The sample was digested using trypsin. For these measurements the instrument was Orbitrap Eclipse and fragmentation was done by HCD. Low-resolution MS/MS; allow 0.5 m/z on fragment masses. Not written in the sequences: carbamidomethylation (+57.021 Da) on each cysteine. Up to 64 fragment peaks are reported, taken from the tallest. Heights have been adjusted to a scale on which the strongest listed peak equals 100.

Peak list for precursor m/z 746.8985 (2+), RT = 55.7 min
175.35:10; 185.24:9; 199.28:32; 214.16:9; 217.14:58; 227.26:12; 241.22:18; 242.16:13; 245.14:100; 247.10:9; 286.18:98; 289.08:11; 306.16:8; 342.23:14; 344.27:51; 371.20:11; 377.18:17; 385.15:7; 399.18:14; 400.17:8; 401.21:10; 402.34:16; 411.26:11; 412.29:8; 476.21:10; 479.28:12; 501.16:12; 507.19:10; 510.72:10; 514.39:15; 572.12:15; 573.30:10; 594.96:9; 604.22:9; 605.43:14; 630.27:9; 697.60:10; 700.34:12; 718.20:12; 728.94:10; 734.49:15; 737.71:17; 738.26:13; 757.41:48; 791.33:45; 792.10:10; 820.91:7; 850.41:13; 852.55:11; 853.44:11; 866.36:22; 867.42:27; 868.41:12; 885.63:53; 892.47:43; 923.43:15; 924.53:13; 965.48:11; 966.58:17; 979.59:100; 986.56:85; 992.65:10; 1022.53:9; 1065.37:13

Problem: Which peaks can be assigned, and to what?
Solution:
ion	m/z
y1 +R	175.35
y2 +N	289.08
y3 +L	402.34
y4 +V	501.16
y6 +QA	700.34
y7 +G	757.41
y8 +Q	885.63
y9 +T	986.56
b2 +PF	245.14
b3 +V	344.27
b4 +Y	507.19
b9	992.65
y3-NH3	385.15
b2-H2O	227.26
a2	217.14
a4	479.28

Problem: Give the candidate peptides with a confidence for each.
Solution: PFVYTQGQAVLNR (99%)

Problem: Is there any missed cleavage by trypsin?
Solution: Count: 0.

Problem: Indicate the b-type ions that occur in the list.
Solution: b2, b3, b4 and b9.

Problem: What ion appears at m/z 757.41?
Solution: Peak m/z 757.41 -> y7: the last 7 residues (GQAVLNR), charge 1+.